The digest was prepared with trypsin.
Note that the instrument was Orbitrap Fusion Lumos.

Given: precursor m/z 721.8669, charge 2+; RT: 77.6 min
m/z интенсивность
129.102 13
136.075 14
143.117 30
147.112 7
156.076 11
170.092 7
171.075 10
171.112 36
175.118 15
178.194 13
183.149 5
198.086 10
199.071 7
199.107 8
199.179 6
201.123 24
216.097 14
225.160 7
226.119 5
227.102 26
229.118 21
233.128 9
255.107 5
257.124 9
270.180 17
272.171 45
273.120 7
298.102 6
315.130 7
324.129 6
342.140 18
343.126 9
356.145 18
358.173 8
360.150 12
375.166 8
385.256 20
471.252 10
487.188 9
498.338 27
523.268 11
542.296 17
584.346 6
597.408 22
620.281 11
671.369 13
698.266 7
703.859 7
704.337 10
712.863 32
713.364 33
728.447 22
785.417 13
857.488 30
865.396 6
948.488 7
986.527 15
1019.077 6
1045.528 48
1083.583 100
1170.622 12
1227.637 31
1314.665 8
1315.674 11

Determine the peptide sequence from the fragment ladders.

The precursor m/z of 721.8669 at charge 2+ translates to a neutral mass of 1441.719 Da.

y-ion series, C-terminus onward, starting at 19.018 (water plus a proton):
y1 175.118: +156.100 = R
y2 272.171: +97.053 = P
y3 385.256: +113.085 = L/I
y4 498.338: +113.082 = L/I
y5 597.408: +99.070 = V
y6 728.447: +131.039 = M
y7 857.488: +129.041 = E
y8 986.527: +129.039 = E
y9 1083.583: +97.056 = P
y10 1170.622: +87.039 = S
y11 1227.637: +57.015 = G
y12 1314.665: +87.028 = S
Between the last y ion and the whole peptide (MH+): 128.06 = Q

Reading from the N-terminal end, the b series starts at a proton (1.007):
b2 216.097: +215.090 = a gap that fits N + T, or Q + S (order open)
b3 273.120: +57.023 = G
b4 360.150: +87.030 = S

QSGSPEEMVLLPR, calculated mass 1441.724 Da, is the peptide that was matched. The mass differences alone cannot distinguish L from I.

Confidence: 0.99
Identified fragments: {"175.118": "y1", "198.086": "b2-H2O", "199.071": "b2-NH3", "199.107": "PE-CO internal", "216.097": "b2", "227.102": "PE internal", "255.107": "b3-H2O", "272.171": "y2", "273.120": "b3", "342.140": "b4-H2O", "343.126": "b4-NH3", "356.145": "PEE internal", "360.150": "b4", "385.256": "y3", "487.188": "PEEM internal", "498.338": "y4", "542.296": "y9++", "597.408": "y5", "698.266": "b7-NH3", "712.863": "p-H2O++", "713.364": "p-H2O++ M+1", "728.447": "y6", "857.488": "y7", "986.527": "y8", "1083.583": "y9", "1170.622": "y10", "1227.637": "y11", "1314.665": "y12", "1315.674": "y12 M+1"}